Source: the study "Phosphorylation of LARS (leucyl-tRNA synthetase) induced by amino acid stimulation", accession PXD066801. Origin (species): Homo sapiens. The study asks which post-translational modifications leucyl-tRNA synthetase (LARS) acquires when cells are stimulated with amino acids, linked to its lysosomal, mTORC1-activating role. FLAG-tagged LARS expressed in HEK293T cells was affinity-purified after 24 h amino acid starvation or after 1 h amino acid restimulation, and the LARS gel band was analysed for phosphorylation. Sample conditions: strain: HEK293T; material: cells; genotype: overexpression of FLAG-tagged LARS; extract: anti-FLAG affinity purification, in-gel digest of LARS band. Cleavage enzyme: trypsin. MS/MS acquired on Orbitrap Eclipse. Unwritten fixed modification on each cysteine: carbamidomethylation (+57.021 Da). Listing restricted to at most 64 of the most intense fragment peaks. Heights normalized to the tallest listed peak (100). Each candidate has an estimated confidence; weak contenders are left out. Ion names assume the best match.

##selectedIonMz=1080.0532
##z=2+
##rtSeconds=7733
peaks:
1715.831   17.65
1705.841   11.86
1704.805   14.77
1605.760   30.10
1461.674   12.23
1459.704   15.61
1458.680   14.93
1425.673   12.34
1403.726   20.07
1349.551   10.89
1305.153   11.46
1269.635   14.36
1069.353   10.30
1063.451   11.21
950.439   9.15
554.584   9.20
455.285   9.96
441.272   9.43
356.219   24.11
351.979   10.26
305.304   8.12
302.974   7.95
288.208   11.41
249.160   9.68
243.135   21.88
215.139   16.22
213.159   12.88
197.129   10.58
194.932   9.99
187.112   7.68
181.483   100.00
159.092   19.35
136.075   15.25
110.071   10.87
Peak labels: 1458.680 = y14 | 1605.760 = y15 +F | 1704.805 = y16 +V | 243.135 = b2 +EL | 356.219 = b3 +I | 455.285 = b4 +V | 1269.635 = y11-H2O | 215.139 = a2 | 110.071 = immonium H | 136.075 = immonium Y
ID: ELIVVFGGGNEGIVDELHVY (90%)
Mods: none
Monoisotopic mass: 2158.0946 Da
Precursor error: -1.3 ppm
Explained intensity: 32%
Backbone bonds with an ion: 5 of 19
Source protein: Host cell factor 1 (HCFC1, P51610)
Precursor neutral mass: 2158.092 Da
Peptide ends: one end was not made by the enzyme